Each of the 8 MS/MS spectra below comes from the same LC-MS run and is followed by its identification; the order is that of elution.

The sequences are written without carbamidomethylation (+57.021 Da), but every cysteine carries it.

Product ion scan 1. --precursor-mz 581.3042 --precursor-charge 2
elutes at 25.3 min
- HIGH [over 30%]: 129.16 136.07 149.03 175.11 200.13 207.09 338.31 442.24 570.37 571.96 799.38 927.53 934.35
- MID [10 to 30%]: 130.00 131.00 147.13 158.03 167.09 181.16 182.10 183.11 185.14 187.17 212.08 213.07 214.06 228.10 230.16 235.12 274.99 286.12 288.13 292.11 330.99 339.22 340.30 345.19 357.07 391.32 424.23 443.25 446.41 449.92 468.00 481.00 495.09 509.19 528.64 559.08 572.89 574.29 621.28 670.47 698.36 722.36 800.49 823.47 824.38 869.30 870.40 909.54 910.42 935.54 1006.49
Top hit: AYQTQQPGLR (0.99)
Ion assignments: 136.07 imm Y; 175.11 y1; 207.09 a2; 235.12 b2; 288.13 y2; 345.19 y3 or b3-H2O; 424.23 y4-H2O; 442.24 y4; 443.25 y4 13C; 570.37 y5; 571.96 p-H2O(2+); 574.29 b5-H2O; 698.36 y6; 799.38 y7; 800.49 y7 13C; 927.53 y8

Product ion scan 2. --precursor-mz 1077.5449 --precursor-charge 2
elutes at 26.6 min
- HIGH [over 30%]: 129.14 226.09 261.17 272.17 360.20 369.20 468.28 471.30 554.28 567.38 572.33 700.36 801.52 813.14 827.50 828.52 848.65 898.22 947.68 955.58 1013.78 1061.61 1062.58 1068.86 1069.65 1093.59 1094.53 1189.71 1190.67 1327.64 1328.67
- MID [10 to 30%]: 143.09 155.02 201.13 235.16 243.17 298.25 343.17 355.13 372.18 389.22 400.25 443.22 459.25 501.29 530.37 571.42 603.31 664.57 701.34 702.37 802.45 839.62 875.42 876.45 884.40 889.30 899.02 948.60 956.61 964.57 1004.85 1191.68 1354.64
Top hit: KAAEATGATYEPHPAEAVVNK (0.99)
Ion assignments: 129.14 y1-H2O; 243.17 a3 or y2-H2O; 261.17 y2; 343.17 y3-NH3; 360.20 y3; 372.18 a4; 400.25 b4; 443.22 a5; 459.25 y4; 471.30 b5; 530.37 y5; 554.28 b6-H2O; 572.33 b6; 664.57 b13(2+); 700.36 b8; 701.34 b8 13C; 801.52 b9; 802.45 b9 13C; 813.14 b16(2+); 827.50 y8; 828.52 y8 13C; 848.65 b17(2+); 898.22 b18(2+); 947.68 b19(2+); 964.57 y9; 1013.78 y20(2+); 1061.61 y10; 1062.58 y10 13C; 1068.86 p-H2O(2+); 1093.59 b11; 1094.53 b11 13C; 1190.67 y11; 1191.68 y11 13C; 1327.64 b13; 1328.67 b13 13C

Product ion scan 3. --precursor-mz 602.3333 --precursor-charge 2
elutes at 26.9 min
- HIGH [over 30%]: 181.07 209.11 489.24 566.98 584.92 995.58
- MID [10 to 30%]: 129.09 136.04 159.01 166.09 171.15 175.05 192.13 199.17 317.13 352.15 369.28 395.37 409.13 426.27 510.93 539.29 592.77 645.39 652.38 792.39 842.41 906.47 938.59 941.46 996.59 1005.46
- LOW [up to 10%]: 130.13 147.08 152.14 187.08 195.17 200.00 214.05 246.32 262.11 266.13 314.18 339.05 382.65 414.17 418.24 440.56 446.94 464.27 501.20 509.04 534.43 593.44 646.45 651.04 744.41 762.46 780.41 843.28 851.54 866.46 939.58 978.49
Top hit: AHGSAQLLGPPR (0.99)
Ion assignments: 175.05 y1; 181.07 a2; 209.11 b2; 266.13 b3; 369.28 y3; 426.27 y4; 539.29 y5; 566.98 y11(2+); 593.44 p-H2O(2+); 652.38 y6; 762.46 y7-H2O; 780.41 y7; 851.54 y8; 938.59 y9; 939.58 y9 13C; 978.49 y10-NH3; 995.58 y10; 996.59 y10 13C

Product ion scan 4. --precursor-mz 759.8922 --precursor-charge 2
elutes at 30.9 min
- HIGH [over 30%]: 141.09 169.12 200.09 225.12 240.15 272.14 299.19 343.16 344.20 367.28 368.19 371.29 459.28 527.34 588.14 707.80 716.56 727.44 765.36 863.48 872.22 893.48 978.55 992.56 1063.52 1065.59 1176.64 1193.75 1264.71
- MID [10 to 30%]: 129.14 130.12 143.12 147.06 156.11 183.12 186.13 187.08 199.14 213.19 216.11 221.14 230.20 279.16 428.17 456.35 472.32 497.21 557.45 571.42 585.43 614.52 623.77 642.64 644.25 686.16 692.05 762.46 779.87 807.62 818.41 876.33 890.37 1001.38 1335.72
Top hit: GVDALAVQGPNAGGHR (0.90)
Ion assignments: 129.14 a2; 272.14 b3; 343.16 b4; 428.17 a5; 456.35 b5; 497.21 y5; 527.34 b6; 765.36 y8; 876.33 y9-NH3; 893.48 y9; 992.56 y10; 1063.52 y11; 1176.64 y12

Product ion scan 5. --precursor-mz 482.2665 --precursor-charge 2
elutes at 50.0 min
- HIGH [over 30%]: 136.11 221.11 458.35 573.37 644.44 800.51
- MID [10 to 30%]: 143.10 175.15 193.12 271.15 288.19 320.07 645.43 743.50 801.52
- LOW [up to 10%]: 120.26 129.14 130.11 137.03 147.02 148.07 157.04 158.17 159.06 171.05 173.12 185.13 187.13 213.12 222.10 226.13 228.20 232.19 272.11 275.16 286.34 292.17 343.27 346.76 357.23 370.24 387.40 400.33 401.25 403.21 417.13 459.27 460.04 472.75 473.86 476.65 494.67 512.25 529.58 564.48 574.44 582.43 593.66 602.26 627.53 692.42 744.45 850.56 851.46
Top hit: YGVADAVLR (0.99)
Ion assignments: 175.15 y1; 193.12 a2; 221.11 b2; 271.15 y2-NH3; 288.19 y2; 292.17 a3; 320.07 b3; 370.24 y3-NH3; 387.40 y3; 458.35 y4; 459.27 y4 13C; 573.37 y5; 574.44 y5 13C; 644.44 y6; 645.43 y6 13C; 743.50 y7; 744.45 y7 13C; 800.51 y8; 801.52 y8 13C

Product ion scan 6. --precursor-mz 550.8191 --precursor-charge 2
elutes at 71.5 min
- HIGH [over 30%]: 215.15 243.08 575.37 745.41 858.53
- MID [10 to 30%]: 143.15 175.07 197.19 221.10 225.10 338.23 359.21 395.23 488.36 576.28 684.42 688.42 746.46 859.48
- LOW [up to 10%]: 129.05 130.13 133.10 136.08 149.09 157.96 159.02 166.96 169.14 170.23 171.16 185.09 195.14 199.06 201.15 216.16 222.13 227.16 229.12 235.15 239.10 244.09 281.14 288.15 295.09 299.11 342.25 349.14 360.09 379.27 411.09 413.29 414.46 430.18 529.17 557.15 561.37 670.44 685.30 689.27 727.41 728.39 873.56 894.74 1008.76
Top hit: ELLGISEALR (0.99)
Ion assignments: 175.07 y1; 215.15 a2; 225.10 b2-H2O; 243.08 b2; 288.15 y2; 338.23 b3-H2O; 342.25 y3-NH3; 359.21 y3; 395.23 b4-H2O; 413.29 b4; 488.36 y4; 575.37 y5; 576.28 y5 13C; 670.44 y6-H2O; 688.42 y6; 689.27 y6 13C; 727.41 y7-H2O; 728.39 y7-NH3; 745.41 y7; 746.46 y7 13C; 858.53 y8; 859.48 y8 13C

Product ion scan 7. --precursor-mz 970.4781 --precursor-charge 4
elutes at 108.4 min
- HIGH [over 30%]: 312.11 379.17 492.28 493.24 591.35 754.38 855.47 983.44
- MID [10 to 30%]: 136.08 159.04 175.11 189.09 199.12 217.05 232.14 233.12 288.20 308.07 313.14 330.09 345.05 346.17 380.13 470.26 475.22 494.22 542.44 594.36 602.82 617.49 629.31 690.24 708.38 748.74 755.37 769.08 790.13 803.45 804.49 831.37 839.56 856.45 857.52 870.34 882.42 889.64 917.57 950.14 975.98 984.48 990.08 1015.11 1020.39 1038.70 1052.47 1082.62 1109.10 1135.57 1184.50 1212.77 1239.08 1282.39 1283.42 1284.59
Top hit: DTIFCAIPEGADHDAITQSIKDVVAEVQTYVPGYR (0.90)
Ion assignments: 136.08 imm Y; 175.11 y1; 189.09 a2; 199.12 b2-H2O; 217.05 b2; 312.11 b3-H2O; 330.09 b3; 475.22 y4-NH3; 492.28 y4; 493.24 y4 13C; 591.35 y5; 690.24 b6-H2O; 708.38 b6; 754.38 y6; 803.45 b7-H2O; 855.47 y7; 856.45 y7 13C; 983.44 y8; 984.48 y8 13C; 1082.62 y9

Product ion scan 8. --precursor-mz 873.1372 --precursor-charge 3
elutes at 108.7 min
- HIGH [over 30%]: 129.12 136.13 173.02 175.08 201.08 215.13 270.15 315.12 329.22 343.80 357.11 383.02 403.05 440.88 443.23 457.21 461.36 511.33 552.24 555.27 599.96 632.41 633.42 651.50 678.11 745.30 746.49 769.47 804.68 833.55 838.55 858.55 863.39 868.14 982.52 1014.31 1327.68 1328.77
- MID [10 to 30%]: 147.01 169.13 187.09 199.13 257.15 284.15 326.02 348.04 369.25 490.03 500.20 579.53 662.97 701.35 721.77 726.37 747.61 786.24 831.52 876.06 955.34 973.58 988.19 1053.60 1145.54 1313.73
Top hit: AEFLSTLADTLQPGDSLLLGTDLVK (0.90)
Ion assignments: 129.12 y1-H2O; 147.01 y1; 173.02 a2; 201.08 b2; 348.04 b3; 461.36 b4; 632.41 y6; 745.30 y7; 833.55 b8; 858.55 y8; 1327.68 y13

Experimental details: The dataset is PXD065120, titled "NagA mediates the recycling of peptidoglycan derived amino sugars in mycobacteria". Sample source (organism): Mycolicibacterium smegmatis. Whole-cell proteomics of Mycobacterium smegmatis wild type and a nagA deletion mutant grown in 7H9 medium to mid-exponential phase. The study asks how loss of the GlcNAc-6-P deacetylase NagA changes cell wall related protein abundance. Sample conditions: material: whole cells; medium: Middlebrook 7H9; time: mid-exponential phase (OD600 0.8); genotype: nagA deletion mutant. Peptides were produced with trypsin as the protease. These spectra were measured on Orbitrap Fusion. Fragments were measured at unit resolution, so match them within 0.5 m/z.